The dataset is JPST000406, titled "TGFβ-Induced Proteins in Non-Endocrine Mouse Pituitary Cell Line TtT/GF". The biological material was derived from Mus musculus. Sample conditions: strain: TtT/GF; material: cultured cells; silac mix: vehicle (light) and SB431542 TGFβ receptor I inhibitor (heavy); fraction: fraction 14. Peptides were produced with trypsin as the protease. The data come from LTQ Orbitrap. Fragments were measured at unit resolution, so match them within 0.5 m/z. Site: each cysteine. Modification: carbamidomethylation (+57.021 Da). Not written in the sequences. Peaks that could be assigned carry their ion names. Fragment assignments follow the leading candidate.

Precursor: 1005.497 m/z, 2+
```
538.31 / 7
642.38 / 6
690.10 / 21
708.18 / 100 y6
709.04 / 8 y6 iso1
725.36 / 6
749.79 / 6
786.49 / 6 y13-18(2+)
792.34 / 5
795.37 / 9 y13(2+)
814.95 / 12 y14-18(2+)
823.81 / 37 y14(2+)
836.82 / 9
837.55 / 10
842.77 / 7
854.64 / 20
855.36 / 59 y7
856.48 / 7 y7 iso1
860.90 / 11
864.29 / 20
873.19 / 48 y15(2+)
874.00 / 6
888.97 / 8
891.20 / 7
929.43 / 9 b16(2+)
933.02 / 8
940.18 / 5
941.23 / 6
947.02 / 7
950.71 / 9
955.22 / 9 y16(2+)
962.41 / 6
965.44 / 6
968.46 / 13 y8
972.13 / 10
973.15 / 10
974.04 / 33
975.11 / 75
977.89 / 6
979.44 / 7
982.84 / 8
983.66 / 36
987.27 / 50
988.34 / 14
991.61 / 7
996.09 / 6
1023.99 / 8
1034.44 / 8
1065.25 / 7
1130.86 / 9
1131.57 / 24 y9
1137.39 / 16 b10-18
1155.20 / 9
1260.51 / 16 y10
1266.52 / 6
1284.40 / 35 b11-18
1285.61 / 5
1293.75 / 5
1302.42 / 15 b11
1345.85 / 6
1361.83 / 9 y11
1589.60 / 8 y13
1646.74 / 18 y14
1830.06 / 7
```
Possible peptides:
- TYVGPMTEYLFPGYHTK[Label:13C(6)] 99%
Molecular formula: C89[13C]6H134N20O26S
Calculated monoisotopic mass: 2008.9700 Da
Matched intensity: 46%
From protein: Multifunctional procollagen lysine hydroxylase and glycosyltransferase LH3 (Plod3, Q9R0E1)
Residues: 632-648
Taxon: Mus musculus
Precursor neutral mass: 2008.979 Da